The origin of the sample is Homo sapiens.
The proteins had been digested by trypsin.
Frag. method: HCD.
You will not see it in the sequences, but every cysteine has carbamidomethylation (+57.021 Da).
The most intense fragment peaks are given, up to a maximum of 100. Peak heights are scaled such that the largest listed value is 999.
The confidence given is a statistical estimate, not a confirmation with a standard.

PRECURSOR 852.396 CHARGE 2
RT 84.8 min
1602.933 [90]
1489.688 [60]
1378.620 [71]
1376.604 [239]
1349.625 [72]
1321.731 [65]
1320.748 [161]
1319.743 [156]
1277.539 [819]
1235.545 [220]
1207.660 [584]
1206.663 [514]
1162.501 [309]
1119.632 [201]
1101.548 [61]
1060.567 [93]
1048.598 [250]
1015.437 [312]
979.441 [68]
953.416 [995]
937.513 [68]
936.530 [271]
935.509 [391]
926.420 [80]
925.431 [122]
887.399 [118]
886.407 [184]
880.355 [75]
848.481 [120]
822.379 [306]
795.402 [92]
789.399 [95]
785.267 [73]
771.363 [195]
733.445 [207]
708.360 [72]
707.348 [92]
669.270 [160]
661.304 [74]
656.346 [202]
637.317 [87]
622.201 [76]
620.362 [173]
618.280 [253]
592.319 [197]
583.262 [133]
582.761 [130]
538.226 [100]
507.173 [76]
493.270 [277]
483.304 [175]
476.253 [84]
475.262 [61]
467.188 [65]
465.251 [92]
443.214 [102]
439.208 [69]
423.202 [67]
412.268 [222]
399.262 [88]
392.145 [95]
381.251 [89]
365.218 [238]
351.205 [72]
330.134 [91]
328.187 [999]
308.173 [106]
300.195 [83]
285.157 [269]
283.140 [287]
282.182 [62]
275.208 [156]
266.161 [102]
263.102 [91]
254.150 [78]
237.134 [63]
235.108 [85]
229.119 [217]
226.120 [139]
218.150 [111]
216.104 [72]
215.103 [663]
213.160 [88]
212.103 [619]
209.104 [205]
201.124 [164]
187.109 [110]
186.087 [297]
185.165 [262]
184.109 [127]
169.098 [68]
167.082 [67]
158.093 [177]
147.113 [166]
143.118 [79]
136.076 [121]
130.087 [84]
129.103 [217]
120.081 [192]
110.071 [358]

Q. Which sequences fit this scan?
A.
1) VDLVDFEDN[+0.9840]YQFAK: 99%

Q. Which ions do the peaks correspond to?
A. 120.08 imm. F, 129.10 y1-H2O, 130.09 y1-NH3, 136.08 imm. Y, 147.11 y1, 187.11 a2, 201.12 y2-NH3, 215.10 b2, 216.10 b2 M+1, 218.15 y2, 300.20 a3, 328.19 b3, 365.22 y3, 392.15 internal DFE, 443.21 internal DLVD, 476.25 y4-NH3, 493.27 y4, 507.17 internal DFED, 656.35 y5, 771.36 y6, 886.41 y7, 1015.44 y8, 1162.50 y9, 1277.54 y10, 1376.60 y11, 1489.69 y12

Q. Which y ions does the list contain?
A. y1, y2, y3, y4, y5, y6, y7, y8, y9, y10, y11 and y12.